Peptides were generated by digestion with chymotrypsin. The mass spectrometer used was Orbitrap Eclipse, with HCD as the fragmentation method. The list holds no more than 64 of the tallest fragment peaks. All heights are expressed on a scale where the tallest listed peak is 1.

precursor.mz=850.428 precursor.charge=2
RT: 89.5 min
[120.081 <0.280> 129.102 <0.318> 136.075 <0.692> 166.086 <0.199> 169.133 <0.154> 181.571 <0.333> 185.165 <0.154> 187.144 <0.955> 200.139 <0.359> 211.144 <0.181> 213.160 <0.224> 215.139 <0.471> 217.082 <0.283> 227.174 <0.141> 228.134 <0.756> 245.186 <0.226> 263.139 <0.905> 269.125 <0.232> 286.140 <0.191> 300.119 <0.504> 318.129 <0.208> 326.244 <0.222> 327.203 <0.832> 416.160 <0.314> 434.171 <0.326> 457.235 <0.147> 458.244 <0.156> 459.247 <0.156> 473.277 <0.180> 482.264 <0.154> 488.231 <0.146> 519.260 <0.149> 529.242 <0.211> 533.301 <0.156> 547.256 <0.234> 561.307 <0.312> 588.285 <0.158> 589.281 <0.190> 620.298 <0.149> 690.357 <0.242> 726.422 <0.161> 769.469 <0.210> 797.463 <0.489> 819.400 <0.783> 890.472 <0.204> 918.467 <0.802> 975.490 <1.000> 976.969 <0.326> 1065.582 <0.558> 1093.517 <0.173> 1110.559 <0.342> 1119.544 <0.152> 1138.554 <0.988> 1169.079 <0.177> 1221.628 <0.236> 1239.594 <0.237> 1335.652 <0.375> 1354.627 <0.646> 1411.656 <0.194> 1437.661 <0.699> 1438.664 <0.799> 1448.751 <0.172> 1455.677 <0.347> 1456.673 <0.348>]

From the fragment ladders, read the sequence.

The neutral mass is 1698.841 Da for the 2+ precursor at m/z 850.428.

b series (read from the N-terminus; start 1.007, a proton):
b? 690.357: +689.350 = a gap (residues unknown)
b? 819.400: +129.043 = E
b? 918.467: +99.067 = V
b? 975.490: +57.023 = G
b? 1138.554: +163.064 = Y
b? 1239.594: +101.040 = T
b? 1354.627: +115.033 = D
b? 1455.677: +101.050 = T
What remains between the final b ion and the whole peptide (MH+, less water)? 226.16 = perhaps L/I + L/I

That gives <gap 689.350>EVGYTDT<gap 226.16>; these steps do not settle the rest.

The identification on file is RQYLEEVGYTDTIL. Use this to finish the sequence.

689.350: RQYLE, 689.350 by calculation
226.16: IL, 226.168 by calculation
Peptide mass: 1698.846 Da (calculated).

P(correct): 99%
Matched peaks: 136.075: immonium Y; 227.174: y2-H2O; 245.186: y2; 286.140: internal EVG; 300.119: internal TDT-H2O; 318.129: internal TDT; 620.298: b10(2+); 690.357: b5; 819.400: b6; 890.472: a7; 918.467: b7; 975.490: b8; 1110.559: a9; 1138.554: b9; 1239.594: b10; 1354.627: b11; 1437.661: b12-H2O; 1438.664: b12-H2O iso1; 1455.677: b12; 1456.673: b12 iso1